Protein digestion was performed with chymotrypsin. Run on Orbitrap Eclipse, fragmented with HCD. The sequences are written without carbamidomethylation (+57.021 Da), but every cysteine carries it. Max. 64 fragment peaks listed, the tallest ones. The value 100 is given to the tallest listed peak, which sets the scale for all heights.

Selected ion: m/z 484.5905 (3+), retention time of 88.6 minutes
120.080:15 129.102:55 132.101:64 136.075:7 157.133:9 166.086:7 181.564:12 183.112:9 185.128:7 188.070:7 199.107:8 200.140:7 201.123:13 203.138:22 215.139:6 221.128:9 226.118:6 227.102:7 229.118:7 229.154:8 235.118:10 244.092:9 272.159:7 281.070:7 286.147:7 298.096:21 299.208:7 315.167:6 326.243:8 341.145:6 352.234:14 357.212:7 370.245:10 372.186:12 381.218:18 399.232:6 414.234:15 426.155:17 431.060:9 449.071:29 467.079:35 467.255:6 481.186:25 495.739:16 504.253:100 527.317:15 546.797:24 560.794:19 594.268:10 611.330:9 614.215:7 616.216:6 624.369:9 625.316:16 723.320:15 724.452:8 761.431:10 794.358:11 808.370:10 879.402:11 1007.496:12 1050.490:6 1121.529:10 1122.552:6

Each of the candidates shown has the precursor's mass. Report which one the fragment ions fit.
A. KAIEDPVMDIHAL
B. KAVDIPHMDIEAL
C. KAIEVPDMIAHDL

B = KAVDIPHMDIEAL. Matched b and y ions stand at 4 for A, 13 for B and 2 for C.

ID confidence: 0.99
Annotation: 132.101: y(1), 183.112: b(2)-NH3, 185.128: y(2)-H2O, 199.107: b(4)-NH3^2+, 200.140: b(2), 203.138: y(2), 299.208: b(3), 381.218: b(7)^2+, 414.234: b(4), 481.186: internal PHMD, 495.739: b(9)-NH3^2+, 504.253: b(9)^2+, 527.317: b(5), 560.794: b(10)^2+, 594.268: internal PHMDI, 624.369: b(6), 625.316: b(11)^2+, 761.431: b(7), 1007.496: b(9)